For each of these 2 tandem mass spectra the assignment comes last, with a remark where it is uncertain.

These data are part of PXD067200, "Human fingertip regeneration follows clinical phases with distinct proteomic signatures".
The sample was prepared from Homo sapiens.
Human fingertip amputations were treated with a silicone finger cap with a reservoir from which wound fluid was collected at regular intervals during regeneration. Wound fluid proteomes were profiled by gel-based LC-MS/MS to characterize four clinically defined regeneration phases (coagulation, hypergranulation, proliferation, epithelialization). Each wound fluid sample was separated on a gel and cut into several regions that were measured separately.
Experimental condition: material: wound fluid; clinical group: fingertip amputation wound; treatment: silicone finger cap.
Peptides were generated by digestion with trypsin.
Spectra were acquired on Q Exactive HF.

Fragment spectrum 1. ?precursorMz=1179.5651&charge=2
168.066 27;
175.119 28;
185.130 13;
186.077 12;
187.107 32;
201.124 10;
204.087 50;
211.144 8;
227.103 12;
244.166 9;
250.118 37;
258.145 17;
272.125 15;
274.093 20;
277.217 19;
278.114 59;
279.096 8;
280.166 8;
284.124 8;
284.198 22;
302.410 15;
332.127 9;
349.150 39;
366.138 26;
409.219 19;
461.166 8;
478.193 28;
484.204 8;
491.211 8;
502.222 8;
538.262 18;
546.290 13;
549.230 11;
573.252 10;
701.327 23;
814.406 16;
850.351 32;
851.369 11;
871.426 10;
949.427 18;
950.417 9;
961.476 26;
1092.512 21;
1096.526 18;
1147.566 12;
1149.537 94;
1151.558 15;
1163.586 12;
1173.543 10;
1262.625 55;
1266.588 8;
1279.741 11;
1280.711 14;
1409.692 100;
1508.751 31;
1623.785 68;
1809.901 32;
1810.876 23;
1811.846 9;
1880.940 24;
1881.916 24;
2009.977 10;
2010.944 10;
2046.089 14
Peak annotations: 175.119 -> y1 +R | 409.219 -> y3 +YA | 538.262 -> y4 +E | 701.327 -> y5 +Y | 814.406 -> y6 +L | 961.476 -> y7 +F | 1092.512 -> y8 +M | 1149.537 -> y9 +G | 1262.625 -> y10 +L | 1409.692 -> y11 +F | 1508.751 -> y12 +V | 1623.785 -> y13 +D | 1809.901 -> y14 +K(+58.01) | 1880.940 -> y15 +A | 2009.977 -> y16 +E | 278.114 -> b2 +NY | 349.150 -> b3 +A | 478.193 -> b4 +E | 549.230 -> b5 +A | 850.351 -> b7 +K(+58.01)D | 949.427 -> b8 +V | 1266.588 -> b11 +FLG | 332.127 -> b3-NH3 | 461.166 -> b4-NH3 | 250.118 -> a2 | 258.145 -> AK(+58.01) internal | 272.125 -> AEA internal
Suggested sequence: NYAEAK(+58.01)DVFLGMFLYEYAR
ID confidence: 75%

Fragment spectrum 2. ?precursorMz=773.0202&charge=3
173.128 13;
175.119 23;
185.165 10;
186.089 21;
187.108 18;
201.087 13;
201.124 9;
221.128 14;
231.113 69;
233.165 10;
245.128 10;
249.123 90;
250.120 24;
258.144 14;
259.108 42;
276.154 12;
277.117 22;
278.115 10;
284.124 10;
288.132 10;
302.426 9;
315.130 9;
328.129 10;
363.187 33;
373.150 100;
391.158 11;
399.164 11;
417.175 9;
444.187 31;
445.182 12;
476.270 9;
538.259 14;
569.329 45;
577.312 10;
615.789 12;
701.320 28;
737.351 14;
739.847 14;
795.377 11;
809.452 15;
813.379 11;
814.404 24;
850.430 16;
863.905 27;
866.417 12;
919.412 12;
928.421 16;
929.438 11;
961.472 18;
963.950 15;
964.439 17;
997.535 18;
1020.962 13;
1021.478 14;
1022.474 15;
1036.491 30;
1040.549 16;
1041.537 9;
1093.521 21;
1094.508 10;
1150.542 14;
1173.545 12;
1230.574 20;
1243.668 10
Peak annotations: 276.154 -> y2 +EK | 363.187 -> y3 +S | 476.270 -> y4 +L | 577.312 -> y5 +T | 737.351 -> y6 +C(+57.02) | 850.430 -> y7 +I | 1022.474 -> y8 +D(+57.02) | 1093.521 -> y9 +A | 1230.574 -> y10 +H | 615.789 -> y10 2+ | 739.847 -> y12 2+ +TF | 813.379 -> y13 2+ +F | 863.905 -> y14 2+ +T | 928.421 -> y15 2+ +E | 963.950 -> y16 2+ +A | 1020.962 -> y17 2+ +N | 1094.508 -> y18 2+ +F | 277.117 -> b2 +EF | 391.158 -> b3 +N | 258.144 -> y2-H2O | 538.259 -> y9-H2O 2+ | 919.412 -> y15-H2O 2+ | 259.108 -> b2-H2O | 373.150 -> b3-H2O | 444.187 -> b4-H2O | 249.123 -> a2 | 173.128 -> LS-CO internal | 201.087 -> AE internal | 201.124 -> LS internal | 315.130 -> NAE internal
Suggested sequence: EFNAETFTFHAD(+57.02)IC(+57.02)TLSEK
ID confidence: 75%
Close rivals: EFNAETFTFH(+57.02)ADIC(+57.02)TLSEK (15%)
Organism: Homo sapiens